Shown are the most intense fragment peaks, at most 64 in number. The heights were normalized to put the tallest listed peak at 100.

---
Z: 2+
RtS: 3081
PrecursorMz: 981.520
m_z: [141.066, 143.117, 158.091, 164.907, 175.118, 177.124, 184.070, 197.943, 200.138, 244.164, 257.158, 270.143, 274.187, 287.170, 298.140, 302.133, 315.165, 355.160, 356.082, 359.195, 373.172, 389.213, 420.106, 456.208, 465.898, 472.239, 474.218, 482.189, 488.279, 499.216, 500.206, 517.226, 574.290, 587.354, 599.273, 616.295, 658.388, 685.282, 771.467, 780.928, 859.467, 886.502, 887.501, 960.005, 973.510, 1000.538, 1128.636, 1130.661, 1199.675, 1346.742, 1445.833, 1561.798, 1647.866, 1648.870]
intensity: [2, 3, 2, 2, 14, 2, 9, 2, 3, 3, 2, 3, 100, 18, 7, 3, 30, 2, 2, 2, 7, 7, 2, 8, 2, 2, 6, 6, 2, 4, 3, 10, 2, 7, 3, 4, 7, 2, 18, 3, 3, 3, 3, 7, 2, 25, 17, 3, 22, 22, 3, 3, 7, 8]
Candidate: (carb)-TGISDVFAKNDLAVVDVR [99%]
Elemental formula: C85H140N24O29; Theoretical neutral mass: 1961.0218 Da; Explained intensity: 81%; Backbone bonds with an ion: 15 of 17; From protein: Nucleolin (NCL, P19338); Protein's organism: Homo sapiens; Stretches of unproven order: T1-I3
Explained peaks: 158.09 [y1-NH3], 175.12 [y1], 184.07 [b2-H2O], 200.14 [internal AK], 257.16 [y2-NH3], 274.19 [y2], 287.17 [a3], 302.13 [internal SDV], 315.17 [b3], 373.17 [internal GISD], 389.21 [y3], 488.28 [y4], 499.22 [b5-H2O], 517.23 [b5], 587.35 [y5], 616.30 [b6], 658.39 [y6], 771.47 [y7], 780.93 [y14²⁺], 886.50 [y8], 887.50 [y8 isotope], 1000.54 [y9], 1128.64 [y10], 1199.68 [y11], 1346.74 [y12], 1445.83 [y13], 1647.87 [y15], 1648.87 [y15 isotope]

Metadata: The sample under study is from Homo sapiens. Conditions of this sample: material: lung tissue; clinical group: lung squamous cell carcinoma tumor; method: label-free LC-MS/MS, Q Exactive, basic reversed-phase fractionation; fraction: bRPLC fraction 11. Protease for the digest: trypsin. The spectra were recorded with HCD fragmentation.